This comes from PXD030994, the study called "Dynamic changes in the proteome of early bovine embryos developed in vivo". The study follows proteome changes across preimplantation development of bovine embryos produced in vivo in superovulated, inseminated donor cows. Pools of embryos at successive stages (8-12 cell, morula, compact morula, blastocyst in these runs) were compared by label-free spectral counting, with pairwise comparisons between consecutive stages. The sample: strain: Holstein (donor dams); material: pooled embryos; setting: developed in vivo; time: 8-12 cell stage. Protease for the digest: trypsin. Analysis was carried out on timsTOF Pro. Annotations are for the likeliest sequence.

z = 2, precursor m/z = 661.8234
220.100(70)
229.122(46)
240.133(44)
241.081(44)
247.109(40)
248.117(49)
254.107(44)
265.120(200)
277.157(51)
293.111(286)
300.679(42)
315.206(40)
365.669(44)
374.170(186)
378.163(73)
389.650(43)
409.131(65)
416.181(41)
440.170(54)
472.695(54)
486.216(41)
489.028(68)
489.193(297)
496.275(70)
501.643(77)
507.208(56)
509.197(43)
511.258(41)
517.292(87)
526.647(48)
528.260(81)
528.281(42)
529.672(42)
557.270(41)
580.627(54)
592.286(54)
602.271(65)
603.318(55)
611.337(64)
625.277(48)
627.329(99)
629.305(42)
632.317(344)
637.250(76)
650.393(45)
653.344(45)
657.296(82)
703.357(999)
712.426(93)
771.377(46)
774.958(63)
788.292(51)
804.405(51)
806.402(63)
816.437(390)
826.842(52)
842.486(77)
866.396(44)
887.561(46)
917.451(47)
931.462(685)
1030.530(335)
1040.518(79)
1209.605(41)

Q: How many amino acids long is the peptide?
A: It contains 11 residues.

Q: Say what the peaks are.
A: 517.292 = y4 | 632.317 = y5 | 703.357 = y6 | 816.437 = y7 | 931.462 = y8 | 1030.530 = y9 | 293.111 = b2 | 507.208 = b4 | 374.170 = b3-H2O | 489.193 = b4-H2O | 602.271 = b5-H2O | 378.163 = int YVD | 486.216 = int DLEQ

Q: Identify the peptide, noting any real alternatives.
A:
1) EYVDLADLEQK, firm, 99%

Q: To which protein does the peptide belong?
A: Ropporin-1-like protein (ROPN1L, Q3T024), residues 90 to 100.

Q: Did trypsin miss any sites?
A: Zero.

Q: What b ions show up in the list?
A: b2 and b4.

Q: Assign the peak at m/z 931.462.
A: m/z: 931.462 | Ion: y8 | Description: the last 8 residues (DLADLEQK), charge 1+